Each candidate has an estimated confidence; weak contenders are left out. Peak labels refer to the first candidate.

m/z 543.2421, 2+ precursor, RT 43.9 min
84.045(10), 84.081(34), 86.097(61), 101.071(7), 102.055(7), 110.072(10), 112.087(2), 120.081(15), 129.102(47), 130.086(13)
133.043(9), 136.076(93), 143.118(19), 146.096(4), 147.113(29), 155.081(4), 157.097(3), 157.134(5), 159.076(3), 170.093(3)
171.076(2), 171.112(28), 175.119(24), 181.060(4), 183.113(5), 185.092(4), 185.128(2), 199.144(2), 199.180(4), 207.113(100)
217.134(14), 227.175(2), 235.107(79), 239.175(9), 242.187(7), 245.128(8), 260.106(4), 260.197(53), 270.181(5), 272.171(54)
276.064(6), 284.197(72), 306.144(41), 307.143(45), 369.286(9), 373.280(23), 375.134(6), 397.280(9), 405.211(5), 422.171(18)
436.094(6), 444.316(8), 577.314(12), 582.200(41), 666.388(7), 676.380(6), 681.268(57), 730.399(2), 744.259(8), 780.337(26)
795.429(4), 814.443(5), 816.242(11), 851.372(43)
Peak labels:
K-NH3 immonium	84.081
y1-H2O	129.102
y1-NH3	130.086
C(cam) immonium	133.043
Y immonium	136.076
internal AV-CO	143.118
y1	147.113
internal AV	171.112
internal VV	199.144
a2	207.113
b2	235.107
internal VC(cam)	260.106
internal AVV	270.181
internal C(cam)D	276.064
b3	306.144
y2	307.143
internal VC(cam)D	375.134
b4	405.211
y3	422.171
internal C(cam)DC(cam)	436.094
y4	582.200
y5	681.268
y6	780.337
y7	851.372
Leading candidate: AYAVVC(cam)DC(cam)K
Reliability: high
Modified residues: carbamidomethylation on C6 and carbamidomethylation on C8
Formula: C45H72N12O15S2
Calculated monoisotopic mass: 1084.4682 Da
Share of listed intensity explained: 60%
Bonds covered: 7 of 8
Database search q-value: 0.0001
Protein's organism: Mus musculus
Observed mass: 1084.470 Da

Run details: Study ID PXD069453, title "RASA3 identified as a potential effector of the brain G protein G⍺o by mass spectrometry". The specimen is from Mus musculus. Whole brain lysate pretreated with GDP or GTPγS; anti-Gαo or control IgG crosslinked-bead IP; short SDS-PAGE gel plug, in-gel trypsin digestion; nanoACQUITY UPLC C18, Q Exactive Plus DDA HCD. Sample details: material: whole brain lysate immunoprecipitate; treatment: anti-Gαo IP, GTPγS; dose: 100 µM nucleotide; extract: gel plug in-gel tryptic digest. Enzymatic digestion was performed using trypsin. Recorded with HCD fragmentation (instrument: Q Exactive Plus).